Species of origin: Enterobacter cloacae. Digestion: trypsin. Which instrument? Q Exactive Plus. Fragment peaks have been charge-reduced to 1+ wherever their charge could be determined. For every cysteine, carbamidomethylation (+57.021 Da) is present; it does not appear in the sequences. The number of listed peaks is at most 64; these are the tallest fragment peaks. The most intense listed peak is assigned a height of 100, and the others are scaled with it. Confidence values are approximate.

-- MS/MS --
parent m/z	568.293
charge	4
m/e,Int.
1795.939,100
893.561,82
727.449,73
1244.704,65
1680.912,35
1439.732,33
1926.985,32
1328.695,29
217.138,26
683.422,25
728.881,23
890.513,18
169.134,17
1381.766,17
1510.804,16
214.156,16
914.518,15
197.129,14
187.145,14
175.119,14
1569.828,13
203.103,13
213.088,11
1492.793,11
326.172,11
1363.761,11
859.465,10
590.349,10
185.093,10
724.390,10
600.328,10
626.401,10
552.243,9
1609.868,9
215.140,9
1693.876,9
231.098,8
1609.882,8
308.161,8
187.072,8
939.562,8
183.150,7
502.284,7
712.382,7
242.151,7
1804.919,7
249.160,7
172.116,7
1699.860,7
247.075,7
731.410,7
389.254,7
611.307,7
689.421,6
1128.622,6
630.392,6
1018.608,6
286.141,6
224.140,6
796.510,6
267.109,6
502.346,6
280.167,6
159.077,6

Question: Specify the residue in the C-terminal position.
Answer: Arginine, written R.

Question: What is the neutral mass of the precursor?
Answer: Applying (m/z − 1.00728) × 4 yields 2269.143 Da.

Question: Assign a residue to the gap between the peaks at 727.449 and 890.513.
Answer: Observed difference: 163.064. Matching residue: tyrosine (Y). Residue mass: 163.063.

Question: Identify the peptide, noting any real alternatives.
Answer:
1. ETLMDAVEHPEKYPQLTIR	99%

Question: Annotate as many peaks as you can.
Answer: 1795.939 y15 | 727.449 y6 | 1244.704 y10 | 1680.912 y14 | 1926.985 y16 | 890.513 y7 | 1381.766 y11 | 1510.804 y12 | 214.156 internal QL-28 | 197.129 internal TL-18 | 187.145 internal TL-28 | 175.119 y1 | 203.103 a2 | 213.088 b2-18 | 1492.793 y12-18 | 326.172 b3-18 | 1363.761 y11-18 | 1609.868 y13 | 215.140 internal TL | 231.098 b2 | 187.072 internal DA | 242.151 internal QL | 247.075 internal MD | 389.254 y3 | 630.392 y5 | 1018.608 y8 | 286.141 internal DAV | 267.109 internal EH | 159.077 internal DA-28

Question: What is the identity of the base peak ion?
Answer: The m/z 1795.939 peak is y15, meaning the last 15 residues (DAVEHPEKYPQLTIR), charge 1+.